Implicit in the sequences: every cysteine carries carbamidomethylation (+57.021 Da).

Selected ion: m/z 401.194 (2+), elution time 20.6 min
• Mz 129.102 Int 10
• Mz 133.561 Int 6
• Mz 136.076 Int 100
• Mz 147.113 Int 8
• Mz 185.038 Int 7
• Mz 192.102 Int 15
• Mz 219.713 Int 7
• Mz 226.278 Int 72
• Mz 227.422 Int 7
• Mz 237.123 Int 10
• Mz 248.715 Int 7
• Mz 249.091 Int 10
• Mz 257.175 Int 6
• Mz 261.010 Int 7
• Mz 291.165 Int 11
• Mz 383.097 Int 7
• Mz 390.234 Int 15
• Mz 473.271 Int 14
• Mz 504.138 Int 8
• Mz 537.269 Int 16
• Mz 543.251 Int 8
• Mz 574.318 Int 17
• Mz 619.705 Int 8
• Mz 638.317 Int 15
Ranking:
1) YTM(+15.99)VSGK 0.99
Modified residues: oxidation on M3 | Chemical formula: C34H56N8O12S | Monoisotopic mass: 800.3738 Da | Bond coverage: 5 of 6 | Precursor neutral mass: 800.373 Da | Residues whose order the peaks leave open: S5-G6
Labelled peaks:
• Mz 129.102 Int 10 (y1-H2O)
• Mz 133.561 Int 6 (?)
• Mz 136.076 Int 100 (imm. Y)
• Mz 147.113 Int 8 (y1)
• Mz 185.038 Int 7 (?)
• Mz 192.102 Int 15 (?)
• Mz 219.713 Int 7 (?)
• Mz 226.278 Int 72 (?)
• Mz 227.422 Int 7 (?)
• Mz 237.123 Int 10 (a2)
• Mz 248.715 Int 7 (?)
• Mz 249.091 Int 10 (int. TM(+15.99))
• Mz 257.175 Int 6 (?)
• Mz 261.010 Int 7 (?)
• Mz 291.165 Int 11 (y3)
• Mz 383.097 Int 7 (?)
• Mz 390.234 Int 15 (y4)
• Mz 473.271 Int 14 (y5-CH4SO)
• Mz 504.138 Int 8 (?)
• Mz 537.269 Int 16 (y5)
• Mz 543.251 Int 8 (?)
• Mz 574.318 Int 17 (y6-CH4SO)
• Mz 619.705 Int 8 (?)
• Mz 638.317 Int 15 (y6)

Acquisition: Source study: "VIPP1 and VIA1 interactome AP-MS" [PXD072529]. Organisms in this study: Synechocystis sp. PCC 6803 and Chlamydomonas reinhardtii. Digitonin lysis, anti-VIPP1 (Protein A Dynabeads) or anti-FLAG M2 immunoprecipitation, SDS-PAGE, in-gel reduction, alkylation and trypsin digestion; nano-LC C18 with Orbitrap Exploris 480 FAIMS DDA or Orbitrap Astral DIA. Experimental condition: extract: co-immunoprecipitation eluate, in-gel trypsin digest. Proteolysis was carried out with trypsin. Fragmentation type: HCD.